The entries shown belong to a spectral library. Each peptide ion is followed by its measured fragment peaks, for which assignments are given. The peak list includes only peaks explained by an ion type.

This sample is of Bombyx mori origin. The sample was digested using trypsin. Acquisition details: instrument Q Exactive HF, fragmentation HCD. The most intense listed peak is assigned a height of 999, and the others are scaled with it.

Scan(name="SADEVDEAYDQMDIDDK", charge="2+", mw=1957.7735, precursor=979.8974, mz_array=[129.102, 130.086, 131.082, 136.076, 147.113, 159.077, 216.098, 217.082, 244.093, 245.077, 262.140, 274.104, 316.114, 344.146, 375.154, 377.168, 385.136, 403.147, 474.219, 484.204, 490.252, 502.216, 605.279, 617.242, 728.272, 736.319, 746.284, 817.322, 847.351, 864.378, 1142.469, 1213.506, 1342.549, 1457.577, 1556.644], intensity_array=[400, 166, 336, 669, 303, 377, 160, 187, 177, 811, 337, 673, 241, 240, 131, 490, 206, 624, 163, 162, 283, 294, 444, 134, 111, 310, 141, 250, 169, 264, 817, 659, 332, 999, 254], ion=["y1-H2O", "y1-NH3", "a2", "Imm-Y", "y1", "b2", "DQ-CO internal", "DE-CO internal", "DQ internal", "DE internal", "y2", "b3", "ADE internal", "DEV internal", "a4", "y3", "b4-H2O", "b4", "a5", "b5-H2O", "y4", "b5", "y5", "b6", "b7-H2O", "y6", "b7", "b8", "y7-NH3", "y7", "y9", "y10", "y11", "y12", "y13"])
Confidence in the match: near certain